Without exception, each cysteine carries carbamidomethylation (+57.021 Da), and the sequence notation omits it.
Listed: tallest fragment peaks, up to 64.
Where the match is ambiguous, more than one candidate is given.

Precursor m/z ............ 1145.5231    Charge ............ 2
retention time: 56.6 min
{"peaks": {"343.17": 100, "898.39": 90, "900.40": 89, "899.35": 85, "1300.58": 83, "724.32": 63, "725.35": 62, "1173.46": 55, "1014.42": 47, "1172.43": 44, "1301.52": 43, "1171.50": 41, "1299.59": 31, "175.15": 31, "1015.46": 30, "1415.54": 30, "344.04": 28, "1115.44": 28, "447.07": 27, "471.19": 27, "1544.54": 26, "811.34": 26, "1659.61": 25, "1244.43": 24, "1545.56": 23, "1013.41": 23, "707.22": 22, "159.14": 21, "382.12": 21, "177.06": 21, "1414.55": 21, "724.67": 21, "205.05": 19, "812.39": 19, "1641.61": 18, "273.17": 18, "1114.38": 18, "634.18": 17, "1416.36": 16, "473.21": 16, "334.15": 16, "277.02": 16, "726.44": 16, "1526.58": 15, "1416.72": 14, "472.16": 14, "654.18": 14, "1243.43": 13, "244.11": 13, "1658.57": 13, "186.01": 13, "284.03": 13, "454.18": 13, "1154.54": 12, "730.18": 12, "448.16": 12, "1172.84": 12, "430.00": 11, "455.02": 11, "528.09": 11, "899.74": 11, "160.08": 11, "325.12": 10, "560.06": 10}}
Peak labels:
- 159.14: Imm-W
- 175.15: y1
- 325.12: y3-H2O
- 343.17: y3
- 447.07: b4
- 454.18: y4-NH3
- 471.19: y4
- 724.32: y7
- 730.18: b6-NH3
- 811.34: y8
- 898.39: y9
- 1013.41: y10
- 1114.38: y11
- 1154.54: y12-NH3
- 1171.50: y12
- 1299.59: y14
- 1414.55: y15
- 1526.58: y16-NH3
ID: IGFEWNEDGAGTN(+0.98)SSPGVQPAR
Match probability: 70%
Not ruled out: IGFEWNEDGAGTNSSPGVQ(+0.98)PAR, 25%
The fragments leave the site open.
Observed mass: 2289.032 Da

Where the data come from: Digest: trypsin. The peptide ions were fragmented by HCD. Low-resolution MS/MS; allow 0.5 m/z on fragment masses.